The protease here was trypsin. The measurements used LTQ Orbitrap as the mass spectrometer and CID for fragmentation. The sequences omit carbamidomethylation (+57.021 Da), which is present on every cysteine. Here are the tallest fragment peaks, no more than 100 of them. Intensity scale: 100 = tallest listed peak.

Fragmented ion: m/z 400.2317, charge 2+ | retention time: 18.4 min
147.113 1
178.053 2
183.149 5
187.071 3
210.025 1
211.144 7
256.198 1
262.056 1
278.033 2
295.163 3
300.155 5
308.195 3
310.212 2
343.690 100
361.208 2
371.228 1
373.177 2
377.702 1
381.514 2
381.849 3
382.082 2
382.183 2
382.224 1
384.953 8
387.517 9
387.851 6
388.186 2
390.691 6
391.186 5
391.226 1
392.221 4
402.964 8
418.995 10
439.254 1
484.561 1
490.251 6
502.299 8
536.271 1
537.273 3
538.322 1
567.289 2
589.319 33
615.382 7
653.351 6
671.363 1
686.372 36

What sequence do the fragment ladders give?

For precursor m/z 400.2317 and charge 2+: neutral mass 798.449 Da.

y ions in order from the C-terminus, measured from water plus a proton (19.018):
y1 147.113: +128.095 = K
y3 361.208: +214.095 = a gap consistent with D + V
y4 490.251: +129.043 = E
y5 589.319: +99.068 = V
y6 686.372: +97.053 = P
Between the last y ion and the whole peptide (MH+): 113.08 = L/I

b series, reading in from the N-terminus, initial value a proton (1.007):
b2 211.144: +210.137 = a gap consistent with L/I + P
b3 310.212: +99.068 = V
b4 439.254: +129.042 = E
b5 538.322: +99.068 = V
b6 653.351: +115.029 = D
Step from the last b ion to MH+ less water: 128.09 = K

The peptide matched here is LPVEVDK; its mass is calculated as 798.449 Da. The steps do not tell L from I, so the letters chosen there are not shown by the ladders.

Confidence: 99%
Peak assignments: y_1 at 147.113, a_2 at 183.149, b_2 at 211.144, y_5++ at 295.163, b_3 at 310.212, y_6++ at 343.690, y_3 at 361.208, precursor-H2O++ at 391.226, b_4 at 439.254, y_4 at 490.251, b_5 at 538.322, y_5 at 589.319, b_6 at 653.351, y_6 at 686.372